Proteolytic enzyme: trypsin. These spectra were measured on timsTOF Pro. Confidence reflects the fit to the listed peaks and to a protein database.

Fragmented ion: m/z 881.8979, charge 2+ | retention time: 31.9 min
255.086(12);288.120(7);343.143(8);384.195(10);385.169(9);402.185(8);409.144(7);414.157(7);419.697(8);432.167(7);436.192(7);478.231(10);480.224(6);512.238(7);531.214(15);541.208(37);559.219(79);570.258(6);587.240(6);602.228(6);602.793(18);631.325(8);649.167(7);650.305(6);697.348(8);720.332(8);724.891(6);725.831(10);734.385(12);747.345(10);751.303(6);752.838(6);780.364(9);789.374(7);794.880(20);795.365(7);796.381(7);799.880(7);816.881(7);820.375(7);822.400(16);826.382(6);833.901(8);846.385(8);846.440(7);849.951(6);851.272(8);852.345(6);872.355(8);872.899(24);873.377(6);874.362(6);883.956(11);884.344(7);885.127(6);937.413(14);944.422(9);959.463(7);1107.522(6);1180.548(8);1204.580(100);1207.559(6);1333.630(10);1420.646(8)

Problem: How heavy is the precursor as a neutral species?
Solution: Neutral mass = 2 × (m/z − 1.00728) = 1761.781 Da.

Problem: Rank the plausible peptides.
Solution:
- C(pam)PASEPGLDATTASESR - 99%

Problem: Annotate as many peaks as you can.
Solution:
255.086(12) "none";288.120(7) "int(ASE)";343.143(8) "b3";384.195(10) "none";385.169(9) "int(PASE)";402.185(8) "none";409.144(7) "none";414.157(7) "none";419.697(8) "none";432.167(7) "none";436.192(7) "none";478.231(10) "y4";480.224(6) "none";512.238(7) "none";531.214(15) "none";541.208(37) "b5-H2O";559.219(79) "b5";570.258(6) "none";587.240(6) "none";602.228(6) "none";602.793(18) "y12^2";631.325(8) "none";649.167(7) "none";650.305(6) "y6";697.348(8) "none";720.332(8) "none";724.891(6) "none";725.831(10) "none";734.385(12) "none";747.345(10) "none";751.303(6) "none";752.838(6) "none";780.364(9) "none";789.374(7) "none";794.880(20) "y16^2";795.365(7) "none";796.381(7) "none";799.880(7) "none";816.881(7) "none";820.375(7) "none";822.400(16) "y8";826.382(6) "b8";833.901(8) "none";846.385(8) "none";846.440(7) "none";849.951(6) "none";851.272(8) "none";852.345(6) "none";872.355(8) "none";872.899(24) "precursor-H2O^2";873.377(6) "precursor-NH3^2";874.362(6) "none";883.956(11) "none";884.344(7) "none";885.127(6) "none";937.413(14) "y9";944.422(9) "none";959.463(7) "none";1107.522(6) "y11";1180.548(8) "none";1204.580(100) "y12";1207.559(6) "none";1333.630(10) "y13";1420.646(8) "y14"

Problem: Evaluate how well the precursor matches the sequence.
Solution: Using the theoretical m/z of 881.8992, one obtains an error of -1.5 ppm.

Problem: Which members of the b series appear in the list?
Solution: b3, b5 and b8.

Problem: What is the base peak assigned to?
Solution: m/z 1204.580 corresponds to y12, i.e. the last 12 residues (PGLDATTASESR), charge 1+.